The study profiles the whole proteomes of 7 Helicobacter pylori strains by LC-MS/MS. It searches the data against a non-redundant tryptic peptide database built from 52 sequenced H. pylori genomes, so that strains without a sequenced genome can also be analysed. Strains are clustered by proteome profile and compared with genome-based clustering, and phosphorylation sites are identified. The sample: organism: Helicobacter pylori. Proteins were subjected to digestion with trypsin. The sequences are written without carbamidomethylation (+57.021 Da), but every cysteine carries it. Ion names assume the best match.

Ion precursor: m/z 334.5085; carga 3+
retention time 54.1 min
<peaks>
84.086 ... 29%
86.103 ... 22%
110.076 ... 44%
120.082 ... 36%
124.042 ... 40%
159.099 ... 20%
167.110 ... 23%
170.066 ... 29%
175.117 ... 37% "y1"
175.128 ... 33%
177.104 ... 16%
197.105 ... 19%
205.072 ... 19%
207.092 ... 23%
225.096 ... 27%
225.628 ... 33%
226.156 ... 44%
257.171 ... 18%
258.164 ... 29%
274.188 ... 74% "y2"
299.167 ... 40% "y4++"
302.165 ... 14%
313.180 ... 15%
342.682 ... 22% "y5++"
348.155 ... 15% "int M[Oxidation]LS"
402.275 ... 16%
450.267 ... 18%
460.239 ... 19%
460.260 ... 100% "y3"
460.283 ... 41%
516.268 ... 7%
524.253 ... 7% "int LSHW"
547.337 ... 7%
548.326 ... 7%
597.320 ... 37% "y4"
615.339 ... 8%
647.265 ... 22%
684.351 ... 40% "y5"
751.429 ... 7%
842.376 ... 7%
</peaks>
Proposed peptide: GM[Oxidation]LSHWVR (prob. 99%)
PTMs: oxidation on M2 | Mass error: +12.4 ppm | Intensity explained: 35% | Backbone bonds with an ion: 5 of 7 | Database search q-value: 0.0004 | Neutral mass: 1000.504 Da | Order not shown by the fragments: G1-L3